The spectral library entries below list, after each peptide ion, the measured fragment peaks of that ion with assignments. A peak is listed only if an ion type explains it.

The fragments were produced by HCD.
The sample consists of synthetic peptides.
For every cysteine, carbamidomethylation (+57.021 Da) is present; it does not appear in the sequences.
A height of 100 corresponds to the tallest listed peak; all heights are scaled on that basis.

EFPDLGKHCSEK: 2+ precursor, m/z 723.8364
129.102 2 y1-H2O
147.113 2 y1
213.087 5 int(PD)
249.123 14 a2
259.107 2 b2-H2O
277.118 5 b2
326.170 2 int(PDL)
363.187 2 y3
471.188 3 b4-H2O
479.742 7 y8 2+
489.197 1 b4
511.287 2 int(PDLGK)
523.217 3 y4
576.777 7 y10-H2O 2+
584.267 1 b5-H2O
585.781 96 y10 2+
602.280 3 b5
641.781 2 b11-H2O 2+
650.781 4 b11 2+
660.277 8 y5
714.832 100 precursor-H2O 2+
788.373 2 y6
845.391 10 y7
958.477 7 y8
1073.499 3 y9
1170.557 16 y10
1300.554 1 b11
Certainty: very high, 99%